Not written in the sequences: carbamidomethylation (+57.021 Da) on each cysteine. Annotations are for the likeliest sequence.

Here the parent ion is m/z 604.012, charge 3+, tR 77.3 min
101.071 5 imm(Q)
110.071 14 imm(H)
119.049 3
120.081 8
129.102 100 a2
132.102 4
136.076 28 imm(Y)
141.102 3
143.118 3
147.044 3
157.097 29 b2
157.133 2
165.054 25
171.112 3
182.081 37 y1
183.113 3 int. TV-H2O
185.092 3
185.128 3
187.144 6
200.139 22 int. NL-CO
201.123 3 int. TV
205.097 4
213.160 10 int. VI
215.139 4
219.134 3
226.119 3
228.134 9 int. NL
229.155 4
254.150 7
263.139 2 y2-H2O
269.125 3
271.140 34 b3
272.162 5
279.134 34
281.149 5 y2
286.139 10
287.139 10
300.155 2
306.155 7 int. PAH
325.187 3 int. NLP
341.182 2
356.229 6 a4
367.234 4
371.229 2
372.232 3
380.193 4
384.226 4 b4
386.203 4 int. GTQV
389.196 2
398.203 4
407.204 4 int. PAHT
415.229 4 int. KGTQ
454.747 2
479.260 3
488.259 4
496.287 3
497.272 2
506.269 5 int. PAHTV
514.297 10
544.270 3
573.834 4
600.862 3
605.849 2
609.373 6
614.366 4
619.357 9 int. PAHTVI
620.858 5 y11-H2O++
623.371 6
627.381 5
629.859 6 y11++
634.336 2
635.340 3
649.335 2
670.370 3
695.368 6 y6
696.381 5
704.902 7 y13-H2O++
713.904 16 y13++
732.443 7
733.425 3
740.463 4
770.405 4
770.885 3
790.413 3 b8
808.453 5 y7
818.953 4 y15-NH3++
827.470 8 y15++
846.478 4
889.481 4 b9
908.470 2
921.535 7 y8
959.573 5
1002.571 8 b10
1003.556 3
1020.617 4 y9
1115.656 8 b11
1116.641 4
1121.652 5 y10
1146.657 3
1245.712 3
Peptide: GVNLPAHTVIIKGTQVY [almost certain, 99%]
Modifications: none; Elemental formula: C83H136N22O23; Calculated mass: 1809.0149 Da; Backbone bonds with an ion: 11 of 16; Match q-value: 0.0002; Protein: U5 small nuclear ribonucleoprotein 200 kDa helicase (SNRNP200, O75643); Species: Homo sapiens; Measured neutral mass: 1809.014 Da; Order taken from the database: G1-V2, P5-A6, K12-Q15

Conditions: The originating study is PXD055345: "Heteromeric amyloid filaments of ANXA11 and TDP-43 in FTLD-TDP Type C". The sample under study is from Homo sapiens. The sample: material: prefrontal cortex, sarkosyl-insoluble filament extract; clinical group: FTLD-TDP type C; extract: sarkosyl-insoluble, chymotrypsin digest; fraction: 2. Peptides were generated by digestion with chymotrypsin. Acquired on Q Exactive Plus with HCD.